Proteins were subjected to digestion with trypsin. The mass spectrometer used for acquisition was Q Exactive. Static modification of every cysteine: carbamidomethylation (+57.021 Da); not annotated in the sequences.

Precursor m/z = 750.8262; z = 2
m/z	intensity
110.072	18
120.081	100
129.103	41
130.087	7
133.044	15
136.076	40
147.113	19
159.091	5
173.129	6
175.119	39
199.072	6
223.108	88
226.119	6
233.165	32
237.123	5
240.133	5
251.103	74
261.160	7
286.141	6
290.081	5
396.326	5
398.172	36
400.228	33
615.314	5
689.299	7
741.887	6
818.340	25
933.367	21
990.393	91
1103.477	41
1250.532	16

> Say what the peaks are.
120.081 [immonium F] | 133.044 [immonium C(cam)] | 136.076 [immonium Y] | 175.119 [y1] | 223.108 [a2] | 226.119 [internal PQ] | 233.165 [internal FL-CO] | 251.103 [b2] | 261.160 [internal FL] | 290.081 [internal EC] | 398.172 [b3] | 400.228 [y3] | 689.299 [y5] | 818.340 [y6] | 933.367 [y7] | 990.393 [y8] | 1103.477 [y9] | 1250.532 [y10]

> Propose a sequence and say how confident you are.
{"SYFLGDECEPQR": "99%"}

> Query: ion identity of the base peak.
That's immonium F at m/z 120.081, in other words the immonium ion of phenylalanine.